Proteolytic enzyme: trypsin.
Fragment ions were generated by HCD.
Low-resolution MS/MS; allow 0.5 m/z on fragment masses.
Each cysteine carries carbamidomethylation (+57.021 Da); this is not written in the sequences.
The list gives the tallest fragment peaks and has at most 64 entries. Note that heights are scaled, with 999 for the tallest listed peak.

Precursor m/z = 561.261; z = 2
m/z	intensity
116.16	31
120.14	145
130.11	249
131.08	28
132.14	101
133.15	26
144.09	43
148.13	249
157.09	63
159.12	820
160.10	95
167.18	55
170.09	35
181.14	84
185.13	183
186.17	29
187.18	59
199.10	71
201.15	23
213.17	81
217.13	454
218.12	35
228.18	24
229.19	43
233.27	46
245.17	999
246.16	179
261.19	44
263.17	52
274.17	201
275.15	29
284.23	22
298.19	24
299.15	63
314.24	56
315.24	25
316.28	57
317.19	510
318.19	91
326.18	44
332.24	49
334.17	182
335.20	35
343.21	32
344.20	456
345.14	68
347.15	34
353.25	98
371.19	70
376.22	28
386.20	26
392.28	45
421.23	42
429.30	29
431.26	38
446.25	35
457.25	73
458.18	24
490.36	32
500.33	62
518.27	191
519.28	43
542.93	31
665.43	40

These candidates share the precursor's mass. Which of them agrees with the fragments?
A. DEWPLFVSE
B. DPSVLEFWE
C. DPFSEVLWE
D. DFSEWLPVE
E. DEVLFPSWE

E, peptide DEVLFPSWE.

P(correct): 0.99
Assignments:
| m/z | ion |
|---|---|
| 120.14 | immonium F |
| 130.11 | y1-H2O |
| 148.13 | y1 |
| 159.12 | immonium W |
| 217.13 | a2 |
| 245.17 | b2 |
| 317.19 | y2-NH3 |
| 326.18 | b3-H2O |
| 334.17 | y2 |
| 344.20 | b3 |
| 421.23 | y3 |
| 457.25 | b4 |
| 458.18 | b4+i |
| 500.33 | y4-H2O |
| 518.27 | y4 |
| 519.28 | y4+i |
| 665.43 | y5 |